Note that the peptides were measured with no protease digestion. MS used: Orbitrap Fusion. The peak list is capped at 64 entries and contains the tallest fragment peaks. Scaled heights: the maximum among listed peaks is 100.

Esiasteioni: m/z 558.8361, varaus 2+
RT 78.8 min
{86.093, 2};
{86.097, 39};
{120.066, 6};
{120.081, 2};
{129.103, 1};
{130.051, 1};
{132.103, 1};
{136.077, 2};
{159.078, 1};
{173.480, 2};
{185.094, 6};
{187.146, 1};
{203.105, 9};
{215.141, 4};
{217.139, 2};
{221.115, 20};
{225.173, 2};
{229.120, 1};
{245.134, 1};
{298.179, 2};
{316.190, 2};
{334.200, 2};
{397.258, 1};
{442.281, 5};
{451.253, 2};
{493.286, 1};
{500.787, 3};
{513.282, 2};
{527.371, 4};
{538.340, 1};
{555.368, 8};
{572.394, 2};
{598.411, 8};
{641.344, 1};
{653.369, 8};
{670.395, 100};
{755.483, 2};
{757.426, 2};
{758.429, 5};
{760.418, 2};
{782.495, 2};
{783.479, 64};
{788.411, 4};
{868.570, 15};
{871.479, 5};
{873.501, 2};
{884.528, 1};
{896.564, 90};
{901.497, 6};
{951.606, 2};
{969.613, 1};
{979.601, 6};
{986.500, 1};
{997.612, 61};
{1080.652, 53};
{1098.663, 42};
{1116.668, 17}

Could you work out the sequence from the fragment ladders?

With a charge of 2+, the precursor at m/z 558.8361 amounts to 1115.658 Da as a neutral molecule.

y ladder, read from the C-terminal end, beginning with water plus a proton (19.018):
y1 120.066: +101.048 = T
y2 221.115: +101.049 = T
y3 334.200: +113.085 = L/I
From the end of the y ladder to the whole peptide (MH+): 782.46 = an open gap

b ions read from the N-terminal end; the starting point is a proton (1.007):
b? 442.281: +441.274 = an open gap
b? 555.368: +113.087 = L/I
b? 670.395: +115.027 = D
b? 783.479: +113.084 = L/I
b? 896.564: +113.085 = L/I
b? 997.612: +101.048 = T
From the last b ion to the whole peptide (MH+, less water): 101.04 = T

Sequence with mass gaps: <gap 441.274>LDLLTT. Leu and Ile weigh the same, so both are written L.

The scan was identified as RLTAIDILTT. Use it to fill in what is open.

RLTA weighs 441.270, for the gap of 441.274.
The peptide's calculated mass is 1115.655 Da.

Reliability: confident
What each peak is: 86.097 is imm(L/I), 120.066 is y1, 187.146 is LT-28 internal, 203.105 is y2-18, 215.141 is LT internal, 221.115 is y2, 229.120 is ID internal, 316.190 is y3-18, 334.200 is y3, 442.281 is b4, 527.371 is a5, 538.340 is b5-17, 555.368 is b5, 653.369 is b6-17, 670.395 is b6, 755.483 is a7, 783.479 is b7, 868.570 is a8, 896.564 is b8, 969.613 is a9, 979.601 is b9-18, 997.612 is b9, 1116.668 is p